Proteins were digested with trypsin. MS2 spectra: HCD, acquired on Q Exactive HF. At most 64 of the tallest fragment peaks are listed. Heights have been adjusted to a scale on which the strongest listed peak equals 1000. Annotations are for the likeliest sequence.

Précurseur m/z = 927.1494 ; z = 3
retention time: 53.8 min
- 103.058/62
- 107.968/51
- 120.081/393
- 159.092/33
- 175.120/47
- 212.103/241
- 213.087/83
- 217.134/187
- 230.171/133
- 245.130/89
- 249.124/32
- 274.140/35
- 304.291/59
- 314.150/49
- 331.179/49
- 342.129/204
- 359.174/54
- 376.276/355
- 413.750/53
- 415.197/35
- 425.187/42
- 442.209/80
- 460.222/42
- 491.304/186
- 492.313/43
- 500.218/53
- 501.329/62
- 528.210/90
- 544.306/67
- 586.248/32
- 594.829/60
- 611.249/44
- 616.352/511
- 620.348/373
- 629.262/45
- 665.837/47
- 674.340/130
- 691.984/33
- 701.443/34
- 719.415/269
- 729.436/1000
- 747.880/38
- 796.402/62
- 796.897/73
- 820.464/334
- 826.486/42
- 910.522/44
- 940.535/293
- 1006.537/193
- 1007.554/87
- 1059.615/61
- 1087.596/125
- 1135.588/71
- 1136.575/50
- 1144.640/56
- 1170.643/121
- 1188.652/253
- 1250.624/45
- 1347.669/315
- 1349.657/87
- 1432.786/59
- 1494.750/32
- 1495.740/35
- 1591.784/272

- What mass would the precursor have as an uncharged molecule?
  Result 2778.426 Da; calc: (m/z − 1.00728) × 3.

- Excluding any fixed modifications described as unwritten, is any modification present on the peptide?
  Yes. Present: a TMT 6/10/11-plex tag on the N-terminus and a TMT 6/10/11-plex tag on K20.

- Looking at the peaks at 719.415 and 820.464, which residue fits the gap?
  The two peaks differ by 101.049; this matches threonine (T), residue mass 101.048.

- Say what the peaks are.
  376.276 = y1 +K(tmt), 491.304 = y2 +D, 620.348 = y3 +E, 719.415 = y4 +V, 820.464 = y5 +T, 1006.537 = y6 +W, 1135.588 = y7 +E, 1250.624 = y8 +D, 1347.669 = y9 +P, 674.340 = y9++, 1494.750 = y10 +F, 747.880 = y10++, 1591.784 = y11 +P, 796.402 = y11++, 501.329 = b3 +(tmt)-SLA, 616.352 = b4 +D, 729.436 = b5 +L, 826.486 = b6 +P, 940.535 = b7 +N, 1087.596 = b8 +F, 1188.652 = b9 +T, 1432.786 = b11 +PF, 1170.643 = b9-H2O, 701.443 = a5, 212.103 = int. PN, 213.087 = int. PD, 217.134 = int. PF-CO, 245.130 = int. PF, 249.124 = int. FT, 342.129 = int. PDE, 359.174 = int. PNF, 460.222 = int. PNFT, 528.210 = int. PDEW, 629.262 = int. PDEWT, 120.081 = F immonium, 159.092 = W immonium, 230.171 = tag ion, 1495.740 = y10 isotope

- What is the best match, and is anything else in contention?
  (tmt)-SLADLPNFTPFPDEWTVEDK(tmt)
Match probability: 99%